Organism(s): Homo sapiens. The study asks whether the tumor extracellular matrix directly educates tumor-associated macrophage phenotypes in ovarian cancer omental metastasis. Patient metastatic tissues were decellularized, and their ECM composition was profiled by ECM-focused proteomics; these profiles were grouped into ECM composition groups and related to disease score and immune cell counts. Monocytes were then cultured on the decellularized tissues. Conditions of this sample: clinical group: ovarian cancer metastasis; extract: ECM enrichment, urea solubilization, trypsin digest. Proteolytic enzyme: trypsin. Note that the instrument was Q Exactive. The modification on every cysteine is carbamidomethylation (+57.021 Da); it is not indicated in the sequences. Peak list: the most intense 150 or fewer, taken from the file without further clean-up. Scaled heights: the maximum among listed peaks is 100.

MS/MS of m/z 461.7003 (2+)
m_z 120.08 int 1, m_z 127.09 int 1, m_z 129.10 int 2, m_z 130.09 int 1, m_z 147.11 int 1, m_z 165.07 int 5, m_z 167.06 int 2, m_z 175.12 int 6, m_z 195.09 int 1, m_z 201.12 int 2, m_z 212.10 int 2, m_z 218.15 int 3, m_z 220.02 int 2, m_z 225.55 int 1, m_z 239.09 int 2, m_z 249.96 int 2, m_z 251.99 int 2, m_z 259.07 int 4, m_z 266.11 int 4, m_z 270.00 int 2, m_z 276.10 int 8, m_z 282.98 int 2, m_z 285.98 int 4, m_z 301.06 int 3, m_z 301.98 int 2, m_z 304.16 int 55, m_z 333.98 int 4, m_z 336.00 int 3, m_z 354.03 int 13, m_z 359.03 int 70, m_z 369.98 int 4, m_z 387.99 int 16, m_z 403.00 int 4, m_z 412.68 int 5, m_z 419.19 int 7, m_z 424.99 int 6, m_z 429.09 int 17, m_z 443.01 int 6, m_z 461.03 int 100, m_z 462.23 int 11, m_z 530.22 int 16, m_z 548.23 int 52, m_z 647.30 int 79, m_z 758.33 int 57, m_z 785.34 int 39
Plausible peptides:
1. M(+15.99)QVEDER | near certain
Chemical formula: C35H59N11O16S
Calculated monoisotopic mass: 921.3862 Da
Precursor error: -0.2 ppm
Share of listed intensity explained: 45%
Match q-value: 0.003
Taxon: Homo sapiens
Measured neutral mass: 921.386 Da
Peptide ends: one end was not made by the enzyme
Residues whose order the peaks leave open: M1-Q2
Labelled peaks:
* 175.12 = y1
* 212.10 = b2-CH4SO
* 259.07 = b2-NH3
* 276.10 = b2
* 304.16 = y2
* 419.19 = y3
* 530.22 = y4-H2O
* 548.23 = y4
* 647.30 = y5
* 758.33 = y6-NH3